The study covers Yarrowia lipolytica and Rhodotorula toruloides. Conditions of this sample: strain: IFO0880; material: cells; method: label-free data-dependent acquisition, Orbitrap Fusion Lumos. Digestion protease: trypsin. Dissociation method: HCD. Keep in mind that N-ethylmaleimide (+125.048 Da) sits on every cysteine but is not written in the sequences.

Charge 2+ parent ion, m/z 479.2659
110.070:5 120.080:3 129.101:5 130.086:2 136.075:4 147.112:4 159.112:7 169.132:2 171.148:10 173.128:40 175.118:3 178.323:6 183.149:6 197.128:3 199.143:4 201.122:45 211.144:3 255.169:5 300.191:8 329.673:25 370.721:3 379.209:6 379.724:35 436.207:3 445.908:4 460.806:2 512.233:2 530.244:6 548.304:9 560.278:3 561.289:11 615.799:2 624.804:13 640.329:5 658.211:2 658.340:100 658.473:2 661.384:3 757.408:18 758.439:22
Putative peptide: SLVPPSTEK - 0.95
PTMs: none
Molecular formula: C42H72N10O15
Calculated monoisotopic mass: 956.5179 Da
Mass error: -0.6 ppm
Bonds covered: 4 of 8
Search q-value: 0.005
Neutral mass: 956.517 Da
Order taken from the database: S1-L2, P5-E8
Fragment matches: 129.101 -> y1-H2O, 130.086 -> y1-NH3, 147.112 -> y1, 169.132 -> VP-CO internal, 173.128 -> a2, 197.128 -> VP internal, 201.122 -> b2, 300.191 -> b3, 329.673 -> y6++, 379.209 -> y7++, 512.233 -> PPSTE internal, 561.289 -> y5, 640.329 -> y6-H2O, 658.340 -> y6, 757.408 -> y7